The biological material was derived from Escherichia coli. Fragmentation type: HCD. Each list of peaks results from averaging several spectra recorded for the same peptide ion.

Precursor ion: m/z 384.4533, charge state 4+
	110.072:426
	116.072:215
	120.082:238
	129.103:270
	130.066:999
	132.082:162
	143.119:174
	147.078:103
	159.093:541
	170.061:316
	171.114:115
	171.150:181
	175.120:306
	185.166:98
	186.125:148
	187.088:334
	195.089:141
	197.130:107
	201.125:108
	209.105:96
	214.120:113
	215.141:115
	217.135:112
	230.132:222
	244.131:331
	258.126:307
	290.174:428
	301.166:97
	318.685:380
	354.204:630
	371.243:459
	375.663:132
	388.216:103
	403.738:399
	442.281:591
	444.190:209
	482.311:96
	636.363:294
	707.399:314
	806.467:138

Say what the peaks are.
175.120 y1 | 371.243 y3 | 186.125 y3 2+ | 442.281 y4 | 290.174 y5 2+ | 636.363 y6 | 318.685 y6 2+ | 707.399 y7 | 354.204 y7 2+ | 806.467 y8 | 403.738 y8 2+ | 258.126 b2 | 444.190 b4 | 230.132 a2 | 143.119 VA-CO internal | 171.114 VA internal | 195.089 GH internal | 197.130 PV internal | 209.105 HA internal | 110.072 H immonium | 159.093 W immonium

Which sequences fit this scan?
AWDAWVVAGHAPVR
Chance of being right: 0.99
Could also be: none close

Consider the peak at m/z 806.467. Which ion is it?
m/z 806.467 is y8: the last 8 residues (VAGHAPVR), charge 1+.

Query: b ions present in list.
b2 and b4.

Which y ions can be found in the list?
y1, y3, y4, y5, y6, y7 and y8.